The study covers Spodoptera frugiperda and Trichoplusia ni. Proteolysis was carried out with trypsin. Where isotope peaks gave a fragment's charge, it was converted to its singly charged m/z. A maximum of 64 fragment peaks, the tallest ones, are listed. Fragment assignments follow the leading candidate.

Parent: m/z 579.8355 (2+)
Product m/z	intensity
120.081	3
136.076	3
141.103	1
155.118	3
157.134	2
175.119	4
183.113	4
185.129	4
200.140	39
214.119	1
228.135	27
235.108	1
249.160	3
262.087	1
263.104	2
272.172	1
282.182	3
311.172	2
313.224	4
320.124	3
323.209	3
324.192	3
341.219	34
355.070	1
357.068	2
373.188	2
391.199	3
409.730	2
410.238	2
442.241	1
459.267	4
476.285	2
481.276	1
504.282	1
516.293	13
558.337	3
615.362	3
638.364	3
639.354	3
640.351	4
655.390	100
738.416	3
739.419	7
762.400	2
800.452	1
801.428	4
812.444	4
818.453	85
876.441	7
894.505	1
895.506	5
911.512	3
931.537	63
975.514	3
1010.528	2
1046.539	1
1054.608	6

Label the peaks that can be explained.
175.119 is y1, 459.267 is y4, 558.337 is y5, 655.390 is y6, 818.453 is y7, 409.730 is y7 2+, 931.537 is y8, 228.135 is b2, 341.219 is b3, 504.282 is b4, 442.241 is y4-NH3, 638.364 is y6-NH3, 801.428 is y7-NH3, 323.209 is b3-H2O, 324.192 is b3-NH3, 895.506 is b8-H2O, 200.140 is a2, 313.224 is a3, 476.285 is a4, 214.119 is internal-VN, 311.172 is internal-PVN, 410.238 is internal-PVNV, 481.276 is internal-PVNVA, 136.076 is immonium Y

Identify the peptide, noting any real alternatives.
#1 NLLYPVNVAR (near certain)

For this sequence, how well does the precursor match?
Expected m/z 579.8351; deviation +0.7 ppm.